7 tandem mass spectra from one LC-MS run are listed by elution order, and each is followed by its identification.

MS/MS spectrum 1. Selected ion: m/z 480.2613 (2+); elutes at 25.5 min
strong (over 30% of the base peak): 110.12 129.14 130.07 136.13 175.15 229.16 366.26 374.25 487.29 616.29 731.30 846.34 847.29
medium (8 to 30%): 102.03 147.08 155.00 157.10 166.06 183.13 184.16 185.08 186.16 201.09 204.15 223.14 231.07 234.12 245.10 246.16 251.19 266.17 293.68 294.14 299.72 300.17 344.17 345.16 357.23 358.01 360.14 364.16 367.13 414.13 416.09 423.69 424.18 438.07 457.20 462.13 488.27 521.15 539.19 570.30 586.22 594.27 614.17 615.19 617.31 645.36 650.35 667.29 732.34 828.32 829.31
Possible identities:
#1 IDDELKAR [99%]
Fragment ions:
175.15: y1
246.16: y2
374.25: y3
487.29: y4
616.29: y5
731.30: y6
366.26: y6^2
846.34: y7
423.69: y7^2
229.16: b2
344.17: b3
586.22: b5
157.10: y1-H2O
201.09: a2
357.23: y3-NH3 or y6-H2O^2
488.27: y4 isotope
617.31: y5 isotope
732.34: y6 isotope
847.29: y7 isotope

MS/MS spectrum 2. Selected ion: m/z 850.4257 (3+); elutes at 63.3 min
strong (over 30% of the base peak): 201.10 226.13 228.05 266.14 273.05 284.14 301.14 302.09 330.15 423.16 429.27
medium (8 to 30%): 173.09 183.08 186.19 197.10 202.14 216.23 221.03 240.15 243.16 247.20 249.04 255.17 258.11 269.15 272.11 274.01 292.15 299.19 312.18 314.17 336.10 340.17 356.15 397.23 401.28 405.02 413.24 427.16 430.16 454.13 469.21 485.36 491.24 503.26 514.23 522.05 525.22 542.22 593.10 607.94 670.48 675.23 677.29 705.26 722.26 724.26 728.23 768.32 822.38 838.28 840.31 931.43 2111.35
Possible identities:
#1 HYGALQGLNKAETAEKYGDEQVK [90%]
Fragment ions:
503.26: y4
675.23: y6
838.28: y7
423.16: y11^3
301.14: b2
429.27: b4
542.22: b5
272.11: b5^2
670.48: b6
336.10: b6^2
840.31: b8
728.23: b14^2
228.05: y2-H2O
356.15: y3-H2O
931.43: y17-H2O^2
340.17: b3-H2O
822.38: b8-H2O
273.05: a2
330.15: a3
514.23: a5
430.16: b4 isotope

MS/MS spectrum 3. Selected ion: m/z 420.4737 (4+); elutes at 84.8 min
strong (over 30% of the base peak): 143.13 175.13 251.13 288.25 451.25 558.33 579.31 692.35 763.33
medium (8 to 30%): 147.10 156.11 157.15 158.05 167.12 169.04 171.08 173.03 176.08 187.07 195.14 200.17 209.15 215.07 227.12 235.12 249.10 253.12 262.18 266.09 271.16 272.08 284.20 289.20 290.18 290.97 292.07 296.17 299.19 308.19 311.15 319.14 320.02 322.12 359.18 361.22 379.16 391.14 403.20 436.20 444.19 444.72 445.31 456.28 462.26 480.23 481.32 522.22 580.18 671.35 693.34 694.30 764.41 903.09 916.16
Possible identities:
#1 MFKDVTGHAIGAYIR [99%]
Fragment ions:
175.13: y1
288.25: y2
451.25: y3
692.35: y6
763.33: y7
311.15: b5^2
158.05: y1-NH3
271.16: y2-NH3
251.13: a2
379.16: a3
694.30: a6
522.22: b4 or y4
764.41: y7 isotope

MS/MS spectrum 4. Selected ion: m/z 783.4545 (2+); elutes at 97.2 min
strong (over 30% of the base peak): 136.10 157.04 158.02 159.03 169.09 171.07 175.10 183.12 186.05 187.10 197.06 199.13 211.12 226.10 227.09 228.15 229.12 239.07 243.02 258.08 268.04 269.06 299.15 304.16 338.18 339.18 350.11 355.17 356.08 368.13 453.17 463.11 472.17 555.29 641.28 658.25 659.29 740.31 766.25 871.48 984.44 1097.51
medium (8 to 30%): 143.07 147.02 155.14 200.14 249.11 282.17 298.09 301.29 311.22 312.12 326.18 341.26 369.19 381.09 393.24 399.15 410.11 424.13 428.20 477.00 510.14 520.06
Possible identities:
#1 LLQNLLNVPKEER [99%]
Fragment ions:
175.10: y1
304.16: y2
658.25: y5
871.48: y7
984.44: y8
1097.51: y9
355.17: b3
157.04: y1-H2O
338.18: b3-NH3
199.13: a2
659.29: y5 isotope

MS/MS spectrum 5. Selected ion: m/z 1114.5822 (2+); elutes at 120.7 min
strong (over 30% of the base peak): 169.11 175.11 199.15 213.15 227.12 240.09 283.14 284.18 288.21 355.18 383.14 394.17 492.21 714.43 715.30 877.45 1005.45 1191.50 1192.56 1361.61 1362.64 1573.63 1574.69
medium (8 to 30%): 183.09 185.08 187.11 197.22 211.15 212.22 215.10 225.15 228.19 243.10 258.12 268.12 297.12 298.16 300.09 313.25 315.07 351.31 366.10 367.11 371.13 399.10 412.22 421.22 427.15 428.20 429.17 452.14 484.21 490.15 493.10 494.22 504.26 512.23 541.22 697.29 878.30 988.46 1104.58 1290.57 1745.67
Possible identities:
#1 LIEQGNPDAVSVQYPLSELR [99%]
Fragment ions:
175.11: y1
288.21: y2
504.26: y4
714.43: y6
877.45: y7
1005.45: y8
1104.58: y9
1191.50: y10
1290.57: y11
1361.61: y12
1573.63: y14
227.12: b2
484.21: b4
541.22: b5
399.10: y3-H2O
697.29: y6-NH3
988.46: y8-NH3
199.15: a2
715.30: y6 isotope
878.30: y7 isotope
1192.56: y10 isotope

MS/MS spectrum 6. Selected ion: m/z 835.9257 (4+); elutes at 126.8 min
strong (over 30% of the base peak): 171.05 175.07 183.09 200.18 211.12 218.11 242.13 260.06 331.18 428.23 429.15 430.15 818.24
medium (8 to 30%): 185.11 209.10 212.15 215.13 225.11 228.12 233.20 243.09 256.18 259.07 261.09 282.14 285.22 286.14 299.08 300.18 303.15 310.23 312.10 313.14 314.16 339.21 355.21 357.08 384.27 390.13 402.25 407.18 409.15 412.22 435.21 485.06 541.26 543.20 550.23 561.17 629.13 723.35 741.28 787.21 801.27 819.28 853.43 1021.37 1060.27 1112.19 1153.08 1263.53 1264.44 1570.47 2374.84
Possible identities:
#1 AGMAVGLAGLFIEAHPDPEHAKC[+57.0215]DGPSALPLAK [90%]
Fragment ions:
218.11: y2
331.18: y3
428.23: y4
215.13: y4^2
541.26: y5
853.43: y9
485.06: y10^2
260.06: b3
200.18: y2-H2O
314.16: y3-NH3
242.13: b3-H2O
303.15: a4
402.25: a5
313.14: y3-H2O or b4-H2O
629.13: y12^2 or y18-H2O^3

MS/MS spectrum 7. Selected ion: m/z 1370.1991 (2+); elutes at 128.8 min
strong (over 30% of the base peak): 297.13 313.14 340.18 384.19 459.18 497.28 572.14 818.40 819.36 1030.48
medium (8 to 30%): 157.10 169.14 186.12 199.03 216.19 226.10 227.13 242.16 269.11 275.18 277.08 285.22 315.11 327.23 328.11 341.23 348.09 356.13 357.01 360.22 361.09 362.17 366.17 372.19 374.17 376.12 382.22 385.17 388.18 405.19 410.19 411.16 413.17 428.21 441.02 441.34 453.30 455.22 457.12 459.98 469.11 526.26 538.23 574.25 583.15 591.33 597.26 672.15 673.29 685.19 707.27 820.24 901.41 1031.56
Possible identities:
#1 SPAGAIQFEAVDAPEIIPDPFDPSKK [90%]
Fragment ions:
275.18: y2
362.17: y3
459.18: y4
574.25: y5
818.40: y7
1030.48: y9
313.14: b4
384.19: b5
497.28: b6
901.41: b9
366.17: b5-H2O
157.10: a2
285.22: a4
356.13: a5
597.26: a7
385.17: b5 isotope
819.36: y7 isotope
1031.56: y9 isotope

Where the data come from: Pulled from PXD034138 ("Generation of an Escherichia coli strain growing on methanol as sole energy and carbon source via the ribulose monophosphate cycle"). Sampled organism(s): Escherichia coli. The study compares the proteome of an ancestral methanol-dependent Escherichia coli strain (BW25113 ΔfrmA ΔtpiA expressing mdh, hps and phi) grown on methanol plus pyruvate with that of an evolved synthetic methylotroph grown on methanol alone. Five biological replicate cultures per strain were harvested at mid-exponential phase and analysed by label-free proteomics. Recorded for this sample: material: cells. Digested with trypsin. Mass spectrometer: Orbitrap Fusion Lumos. Fragment masses are of low resolution, good to about 0.5 m/z.